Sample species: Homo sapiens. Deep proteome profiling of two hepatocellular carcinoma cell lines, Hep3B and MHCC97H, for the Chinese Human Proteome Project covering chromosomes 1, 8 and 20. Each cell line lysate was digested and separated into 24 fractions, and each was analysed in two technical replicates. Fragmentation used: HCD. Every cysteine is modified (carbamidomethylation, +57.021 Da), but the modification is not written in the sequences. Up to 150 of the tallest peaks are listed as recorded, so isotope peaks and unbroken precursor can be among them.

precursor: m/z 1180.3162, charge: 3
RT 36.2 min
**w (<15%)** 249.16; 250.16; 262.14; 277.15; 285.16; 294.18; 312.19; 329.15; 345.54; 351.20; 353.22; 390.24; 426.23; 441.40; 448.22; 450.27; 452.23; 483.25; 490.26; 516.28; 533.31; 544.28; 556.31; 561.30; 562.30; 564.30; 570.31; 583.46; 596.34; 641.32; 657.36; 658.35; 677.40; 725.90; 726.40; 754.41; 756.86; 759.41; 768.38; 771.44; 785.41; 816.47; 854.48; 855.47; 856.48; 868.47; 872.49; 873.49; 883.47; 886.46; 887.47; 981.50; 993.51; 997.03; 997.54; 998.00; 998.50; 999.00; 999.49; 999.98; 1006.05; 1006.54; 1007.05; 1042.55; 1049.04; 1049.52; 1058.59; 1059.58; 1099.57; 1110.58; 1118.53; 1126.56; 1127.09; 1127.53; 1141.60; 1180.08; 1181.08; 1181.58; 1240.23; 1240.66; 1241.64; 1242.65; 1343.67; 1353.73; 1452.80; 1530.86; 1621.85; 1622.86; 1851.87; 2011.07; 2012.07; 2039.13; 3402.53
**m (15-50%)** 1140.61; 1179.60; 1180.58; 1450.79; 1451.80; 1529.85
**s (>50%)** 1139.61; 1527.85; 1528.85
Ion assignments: 262.14 = y2 +DK, 657.36 = y6, 785.41 = y7 +Q, 886.46 = y8 +T, 1042.55 = y10 +GV, 1139.61 = y11 +P, 570.31 = y11^2, 1240.66 = y12 +T, 1353.73 = y13 +L, 1450.79 = y14 +P, 725.90 = y14^2, 1621.85 = y16 +GN, 2011.07 = y19 +YIL, 1006.05 = y19^2, 768.38 = y7-NH3, 561.30 = y11-H2O^2, 997.03 = y19-H2O^2, 997.54 = y19-NH3^2, 285.16 = internal-LGN, 294.18 = internal-PLT-H2O, 312.19 = internal-PLT, 390.24 = internal-YIL, 483.25 = internal-PGVTQ, 726.40 = y14^2 M+1, 887.47 = y8 M+1, 1140.61 = y11 M+1, 1451.80 = y14 M+1, 1452.80 = y14 M+2, 1622.86 = y16 M+1, 2012.07 = y19 M+1
Possible peptides:
1. (ac)-EFVRRSVERAKKYILGNPLTPGVTQGPQIDK, probability 90%
PTMs: acetylation on the N-terminus | Calculated monoisotopic mass: 3537.9420 Da | Share of listed intensity explained: 36% | Bond coverage: 11 of 30 | Taxon: Homo sapiens